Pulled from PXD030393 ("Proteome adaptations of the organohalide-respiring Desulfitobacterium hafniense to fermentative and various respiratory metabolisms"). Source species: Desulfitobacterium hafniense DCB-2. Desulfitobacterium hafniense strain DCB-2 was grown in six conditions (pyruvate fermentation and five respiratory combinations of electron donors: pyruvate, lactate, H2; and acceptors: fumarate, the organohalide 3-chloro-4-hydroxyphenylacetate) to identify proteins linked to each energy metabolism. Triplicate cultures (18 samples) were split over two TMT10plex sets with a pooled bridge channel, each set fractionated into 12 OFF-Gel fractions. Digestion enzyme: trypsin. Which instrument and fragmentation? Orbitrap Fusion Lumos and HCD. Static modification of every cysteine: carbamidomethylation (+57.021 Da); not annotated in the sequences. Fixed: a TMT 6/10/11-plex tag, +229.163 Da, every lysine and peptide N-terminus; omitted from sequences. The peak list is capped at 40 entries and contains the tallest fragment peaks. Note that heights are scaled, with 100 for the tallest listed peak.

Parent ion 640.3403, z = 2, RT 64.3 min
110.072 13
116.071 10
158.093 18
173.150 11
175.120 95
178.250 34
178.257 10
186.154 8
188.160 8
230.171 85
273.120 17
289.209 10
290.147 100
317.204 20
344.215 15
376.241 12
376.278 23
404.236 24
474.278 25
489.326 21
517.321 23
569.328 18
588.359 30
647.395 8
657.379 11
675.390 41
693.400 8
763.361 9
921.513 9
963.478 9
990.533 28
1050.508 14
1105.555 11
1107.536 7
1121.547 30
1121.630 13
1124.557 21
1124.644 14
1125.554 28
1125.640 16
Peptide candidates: {"SSIASISDDR": "99%"}
Modifications: only the fixed ones; Chemical formula: C49[13C]4H91N14[15N]O21; Theoretical neutral mass: 1278.6618 Da; Intensity explained: 63%; Backbone bonds with an ion: 7 of 9; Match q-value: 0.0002; Precursor neutral mass: 1278.666 Da; Order taken from the database: I6-D8
Assignments:
158.093  y(1)-NH3+
175.120  y(1)+
230.171  cleaved tag
273.120  y(2)-NH3+
289.209  a(1)+
290.147  y(2)+
317.204  b(1)+
376.241  a(2)+
404.236  b(2)+
489.326  a(3)+
517.321  b(3)+
588.359  b(4)+
647.395  a(5)+
657.379  b(5)-H2O+
675.390  b(5)+
763.361  y(7)+
963.478  y(9)+
990.533  b(8)+
1105.555  b(9)+